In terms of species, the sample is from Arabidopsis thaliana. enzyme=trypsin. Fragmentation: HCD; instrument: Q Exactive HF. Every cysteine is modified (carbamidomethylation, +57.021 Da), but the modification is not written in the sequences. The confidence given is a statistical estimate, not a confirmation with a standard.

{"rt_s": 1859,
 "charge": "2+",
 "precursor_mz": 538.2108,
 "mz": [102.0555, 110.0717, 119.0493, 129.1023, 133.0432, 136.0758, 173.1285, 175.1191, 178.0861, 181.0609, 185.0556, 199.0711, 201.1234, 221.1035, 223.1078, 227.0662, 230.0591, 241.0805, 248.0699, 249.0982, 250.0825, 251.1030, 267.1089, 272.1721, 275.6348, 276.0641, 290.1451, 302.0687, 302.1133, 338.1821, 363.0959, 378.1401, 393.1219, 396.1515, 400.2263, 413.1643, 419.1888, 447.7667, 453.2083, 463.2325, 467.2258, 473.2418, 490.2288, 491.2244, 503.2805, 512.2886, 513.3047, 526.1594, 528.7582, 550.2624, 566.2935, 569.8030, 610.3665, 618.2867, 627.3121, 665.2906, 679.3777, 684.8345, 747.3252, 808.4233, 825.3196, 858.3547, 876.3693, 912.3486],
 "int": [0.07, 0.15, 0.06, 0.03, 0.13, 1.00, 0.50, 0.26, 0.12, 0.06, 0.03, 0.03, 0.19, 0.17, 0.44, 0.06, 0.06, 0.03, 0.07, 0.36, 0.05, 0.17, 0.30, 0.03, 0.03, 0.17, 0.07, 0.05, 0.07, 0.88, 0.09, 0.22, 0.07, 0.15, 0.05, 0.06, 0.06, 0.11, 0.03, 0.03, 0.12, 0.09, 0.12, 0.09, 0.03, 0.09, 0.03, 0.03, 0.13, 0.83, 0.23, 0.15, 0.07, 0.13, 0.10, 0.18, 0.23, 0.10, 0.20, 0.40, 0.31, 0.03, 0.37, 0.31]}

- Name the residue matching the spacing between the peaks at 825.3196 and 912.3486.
  Difference 87.0290, in line with serine (S) (residue mass 87.0320).

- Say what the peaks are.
  175.1191 = y1, 338.1821 = y2, 453.2083 = y3, 550.2624 = y4, 275.6348 = y4(2+), 665.2906 = y5, 825.3196 = y6, 413.1643 = y6(2+), 912.3486 = y7, 251.1030 = b2, 526.1594 = b4, 393.1219 = b3-H2O, 223.1078 = a2, 230.0591 = internal SC-H2O, 248.0699 = internal SC, 276.0641 = internal CD, 363.0959 = internal SCD, 133.0432 = immonium C(cam), 136.0758 = immonium Y

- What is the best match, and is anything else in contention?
  YSCDPDYR, high
Probable co-eluting peptide: EHEIVYER (2+), giving 267.1089 = b2, 396.1515 = b3, 467.2258 = y3, 566.2935 = y4, 679.3777 = y5, 808.4233 = y6